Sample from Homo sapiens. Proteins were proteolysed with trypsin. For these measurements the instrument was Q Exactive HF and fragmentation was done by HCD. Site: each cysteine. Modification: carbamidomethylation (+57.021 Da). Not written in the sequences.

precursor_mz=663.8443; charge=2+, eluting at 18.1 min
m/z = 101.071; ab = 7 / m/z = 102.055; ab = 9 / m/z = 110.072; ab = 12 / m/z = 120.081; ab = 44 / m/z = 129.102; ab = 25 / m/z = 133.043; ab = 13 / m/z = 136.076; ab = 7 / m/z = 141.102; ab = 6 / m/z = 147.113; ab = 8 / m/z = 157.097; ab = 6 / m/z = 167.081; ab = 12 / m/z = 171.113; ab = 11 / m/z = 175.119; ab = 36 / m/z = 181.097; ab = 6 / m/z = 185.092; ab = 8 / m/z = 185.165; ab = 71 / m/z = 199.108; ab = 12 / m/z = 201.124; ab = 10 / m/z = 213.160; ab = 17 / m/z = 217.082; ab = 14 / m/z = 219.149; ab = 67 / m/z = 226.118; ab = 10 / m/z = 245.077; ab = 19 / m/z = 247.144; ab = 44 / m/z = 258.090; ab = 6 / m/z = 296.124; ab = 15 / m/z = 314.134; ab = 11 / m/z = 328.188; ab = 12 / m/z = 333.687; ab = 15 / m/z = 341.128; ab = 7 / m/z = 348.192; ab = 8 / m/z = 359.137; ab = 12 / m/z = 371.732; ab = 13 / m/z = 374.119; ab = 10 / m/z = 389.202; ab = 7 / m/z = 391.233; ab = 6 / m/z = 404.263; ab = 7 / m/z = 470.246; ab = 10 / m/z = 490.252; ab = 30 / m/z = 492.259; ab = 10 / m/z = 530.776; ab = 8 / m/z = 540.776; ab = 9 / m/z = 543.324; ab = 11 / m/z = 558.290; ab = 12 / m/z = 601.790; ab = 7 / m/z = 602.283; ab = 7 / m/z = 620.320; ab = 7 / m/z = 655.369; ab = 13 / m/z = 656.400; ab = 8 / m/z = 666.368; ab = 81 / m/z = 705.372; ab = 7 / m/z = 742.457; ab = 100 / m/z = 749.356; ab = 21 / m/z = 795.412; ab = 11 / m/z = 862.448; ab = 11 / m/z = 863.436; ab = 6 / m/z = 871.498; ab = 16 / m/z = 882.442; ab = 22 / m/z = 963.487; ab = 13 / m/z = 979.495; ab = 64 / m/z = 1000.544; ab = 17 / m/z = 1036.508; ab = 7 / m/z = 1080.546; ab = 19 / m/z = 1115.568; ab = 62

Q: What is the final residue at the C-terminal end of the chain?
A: Arginine, symbol R.

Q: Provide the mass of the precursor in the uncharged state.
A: Subtract 1.00728 from the m/z and multiply the result by 2: 1325.674 Da.

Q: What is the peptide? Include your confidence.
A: FVTPSEPVAHSR - confident

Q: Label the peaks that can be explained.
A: [(102.055, "immonium E"), (110.072, "immonium H"), (120.081, "immonium F"), (157.097, "int(PS-CO)"), (167.081, "int(PS-H2O)"), (171.113, "int(VA)"), (175.119, "y1"), (181.097, "int(TP-H2O)"), (185.092, "int(PS)"), (199.108, "int(TP)"), (201.124, "int(VT)"), (217.082, "int(SE)"), (219.149, "a2"), (247.144, "b2"), (296.124, "int(PSE-H2O)"), (314.134, "int(PSE)"), (333.687, "y6(2+)"), (348.192, "b3"), (389.202, "y7-H2O(2+)"), (470.246, "y4"), (490.252, "y9(2+)"), (492.259, "int(PVAHS)"), (540.776, "y10(2+)"), (666.368, "y6"), (795.412, "y7"), (882.442, "y8"), (979.495, "y9"), (1080.546, "y10")]

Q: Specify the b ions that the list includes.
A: b2 and b3.

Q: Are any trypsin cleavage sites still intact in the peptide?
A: Missed cleavages: none.

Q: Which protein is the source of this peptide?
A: Insulin receptor substrate 4 (IRS4, O14654), residues 399 to 410.

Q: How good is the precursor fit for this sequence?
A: The error is +0.9 ppm relative to the theoretical m/z of 663.8437.